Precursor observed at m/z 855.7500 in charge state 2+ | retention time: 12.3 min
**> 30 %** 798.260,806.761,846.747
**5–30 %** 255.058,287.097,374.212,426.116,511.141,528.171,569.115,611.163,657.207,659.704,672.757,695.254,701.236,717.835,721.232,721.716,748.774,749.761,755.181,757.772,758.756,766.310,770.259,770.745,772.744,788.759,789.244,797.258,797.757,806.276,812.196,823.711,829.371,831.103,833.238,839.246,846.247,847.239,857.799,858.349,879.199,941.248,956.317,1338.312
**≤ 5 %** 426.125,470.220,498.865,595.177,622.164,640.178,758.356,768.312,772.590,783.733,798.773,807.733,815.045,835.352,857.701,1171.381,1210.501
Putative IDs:
- GNDS[+79.9663]DGEGES[+79.9663]DDPEK (prob. 99%)
Mods: phosphorylation on S4 and phosphorylation on S10; Precursor error: -7.3 ppm; Explained intensity: 46%; From protein: Vacuolar protein sorting-associated protein 4B (VPS4B, O75351); Observed mass: 1709.485 Da; Order not fixed by the main ion series: G1-D3, S4-D5, G6-E7, S10-D12, P13-K15
Annotated peaks:
* 287.10 = b3
* 470.22 = y4-H2O
* 528.17 = b6-H3PO4
* 569.12 = b5
* 657.21 = b7-H3PO4
* 721.23 = y13-H3PO4++
* 755.18 = b7
* 770.26 = y6
* 806.76 = p-H3PO4++
* 812.20 = b8
* 846.75 = p-H2O++
* 847.24 = p-NH3++
* 858.35 = y8-H3PO4
* 941.25 = b9
* 956.32 = y8
* 1338.31 = b12

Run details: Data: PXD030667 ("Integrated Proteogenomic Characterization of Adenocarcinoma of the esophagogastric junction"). organism=Homo sapiens. Digest: trypsin. Data acquired on autoflex.